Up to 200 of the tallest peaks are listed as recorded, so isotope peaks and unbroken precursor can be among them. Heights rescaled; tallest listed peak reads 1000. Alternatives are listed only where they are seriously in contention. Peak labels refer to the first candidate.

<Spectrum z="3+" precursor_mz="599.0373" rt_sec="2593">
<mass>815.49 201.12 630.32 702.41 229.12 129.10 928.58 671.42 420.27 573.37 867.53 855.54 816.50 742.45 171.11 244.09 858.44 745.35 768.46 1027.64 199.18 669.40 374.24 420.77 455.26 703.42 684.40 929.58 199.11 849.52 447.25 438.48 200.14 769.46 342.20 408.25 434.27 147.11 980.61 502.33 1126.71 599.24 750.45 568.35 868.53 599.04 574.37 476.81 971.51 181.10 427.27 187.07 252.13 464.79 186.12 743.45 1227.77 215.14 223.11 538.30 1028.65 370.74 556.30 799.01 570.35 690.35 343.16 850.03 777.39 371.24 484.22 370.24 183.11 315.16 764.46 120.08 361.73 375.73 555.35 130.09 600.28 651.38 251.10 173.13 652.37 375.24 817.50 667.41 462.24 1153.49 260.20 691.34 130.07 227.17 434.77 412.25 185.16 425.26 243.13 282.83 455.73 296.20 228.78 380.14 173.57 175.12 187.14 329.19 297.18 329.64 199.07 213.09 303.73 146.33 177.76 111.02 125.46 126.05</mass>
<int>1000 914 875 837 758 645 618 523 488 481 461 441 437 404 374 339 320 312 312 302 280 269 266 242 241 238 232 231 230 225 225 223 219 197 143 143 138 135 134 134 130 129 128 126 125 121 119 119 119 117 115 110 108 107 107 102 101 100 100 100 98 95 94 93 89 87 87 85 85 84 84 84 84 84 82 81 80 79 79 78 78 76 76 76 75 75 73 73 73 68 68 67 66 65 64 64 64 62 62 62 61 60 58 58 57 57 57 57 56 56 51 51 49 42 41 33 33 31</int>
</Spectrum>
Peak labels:
| m/z | ion |
|---|---|
| 129.10 | y(1)-H2O |
| 130.09 | y(1)-NH3 |
| 147.11 | y(1) |
| 171.11 | a(2) |
| 173.13 | TV-CO internal |
| 181.10 | b(2)-H2O |
| 183.11 | TV-H2O internal |
| 186.12 | GK internal |
| 187.14 | LT-CO internal |
| 199.11 | b(2) |
| 199.18 | IL-CO internal |
| 200.14 | AK internal |
| 201.12 | TV internal |
| 215.14 | LT internal |
| 227.17 | IL internal |
| 243.13 | LE internal |
| 252.13 | b(3)-H2O |
| 260.20 | y(2) |
| 370.24 | AGKL internal |
| 374.24 | y(3) |
| 375.24 | y(3) 13C |
| 375.73 | b(8)-H2O++ |
| 408.25 | y(7)++ |
| 425.26 | b(9)-H2O++ |
| 434.27 | b(9)++ |
| 434.77 | b(9)++ 13C |
| 455.26 | b(5) |
| 464.79 | y(8)++ |
| 502.33 | y(4) |
| 555.35 | y(10)-NH3++ |
| 568.35 | b(6) |
| 573.37 | y(5) |
| 574.37 | y(5) 13C |
| 599.04 | precursor+++ |
| 651.38 | b(7)-H2O |
| 652.37 | b(7)-NH3 |
| 669.40 | b(7) |
| 684.40 | y(6)-H2O |
| 702.41 | y(6) |
| 703.42 | y(6) 13C |
| 750.45 | b(8)-H2O |
| 768.46 | b(8) |
| 769.46 | b(8) 13C |
| 799.01 | y(15)++ |
| 815.49 | y(7) |
| 816.50 | y(7) 13C |
| 817.50 | y(7) 13C2 |
| 849.52 | y(16)++ |
| 867.53 | b(9) |
| 868.53 | b(9) 13C |
| 928.58 | y(8) |
| 929.58 | y(8) 13C |
| 980.61 | b(10) |
| 1027.64 | y(9) |
| 1028.65 | y(9) 13C |
| 1126.71 | y(10) |
| 1227.77 | y(11) |
Interpretation: PTAGKLTVVILEAKNLK (prob. 0.99)
Elemental formula: C82H147N21O23; Monoisotopic mass: 1794.0979 Da; Mass error: -4.3 ppm; Bond coverage: 14 of 16; Observed mass: 1794.090 Da

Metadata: Source organism: Homo sapiens. Fragmentation method: HCD.